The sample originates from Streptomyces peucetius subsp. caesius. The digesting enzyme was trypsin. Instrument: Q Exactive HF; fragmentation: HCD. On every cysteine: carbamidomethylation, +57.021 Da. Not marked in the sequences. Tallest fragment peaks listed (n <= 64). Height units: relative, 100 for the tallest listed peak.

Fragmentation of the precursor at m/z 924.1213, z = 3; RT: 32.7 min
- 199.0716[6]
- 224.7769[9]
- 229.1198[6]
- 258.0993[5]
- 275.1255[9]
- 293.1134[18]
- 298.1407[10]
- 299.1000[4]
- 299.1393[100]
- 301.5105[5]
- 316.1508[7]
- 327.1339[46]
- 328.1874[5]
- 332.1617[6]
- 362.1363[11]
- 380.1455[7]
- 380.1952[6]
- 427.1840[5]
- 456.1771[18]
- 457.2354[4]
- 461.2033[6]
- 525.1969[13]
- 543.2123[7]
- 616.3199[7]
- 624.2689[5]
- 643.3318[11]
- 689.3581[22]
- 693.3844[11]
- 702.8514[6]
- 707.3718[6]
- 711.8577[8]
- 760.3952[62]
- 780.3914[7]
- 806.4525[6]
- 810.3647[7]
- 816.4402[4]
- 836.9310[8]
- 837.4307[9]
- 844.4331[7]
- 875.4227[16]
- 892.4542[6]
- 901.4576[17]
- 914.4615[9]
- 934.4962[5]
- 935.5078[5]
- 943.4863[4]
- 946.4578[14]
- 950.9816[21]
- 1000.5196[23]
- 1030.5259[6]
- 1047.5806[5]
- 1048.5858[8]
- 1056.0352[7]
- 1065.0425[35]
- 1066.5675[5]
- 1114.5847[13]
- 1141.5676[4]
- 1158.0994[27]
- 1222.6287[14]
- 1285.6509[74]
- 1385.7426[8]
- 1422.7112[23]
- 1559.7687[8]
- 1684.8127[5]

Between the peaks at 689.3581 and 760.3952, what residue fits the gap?
Gap: 71.0371 | Match: alanine (A) | Residue mass: 71.0371

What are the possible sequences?
1) YYESVEVVELHHPNKADAPSGTATR	confident

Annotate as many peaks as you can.
229.1198 int(VE); 275.1255 int(HH); 293.1134 int(YE); 298.1407 int(ESV-H2O); 299.1393 a2+; 316.1508 int(ESV); 327.1339 b2+; 328.1874 int(VEV); 362.1363 int(YES-H2O); 380.1455 int(YES); 380.1952 int(ELH); 456.1771 b3+; 525.1969 b4-H2O+; 543.2123 b4+; 624.2689 b5-H2O+; 643.3318 y13++; 689.3581 y7+; 702.8514 y14-H2O++; 711.8577 y14++; 760.3952 y8+; 780.3914 y15++; 836.9310 y16++; 837.4307 y16++ 13C; 875.4227 y9+; 892.4542 y17-H2O++; 901.4576 y17++; 946.4578 y10+; 950.9816 y18++; 1000.5196 y19++; 1056.0352 y20-H2O++; 1065.0425 y20++; 1114.5847 y21++; 1158.0994 y22++; 1285.6509 y13+; 1422.7112 y14+; 1559.7687 y15+

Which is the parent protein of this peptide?
4-hydroxy-tetrahydrodipicolinate reductase (dapB, A0ABY6ICP3), residues 125 to 149.

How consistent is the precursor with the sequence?
We calculate m/z 924.1192, so the error is +2.3 ppm.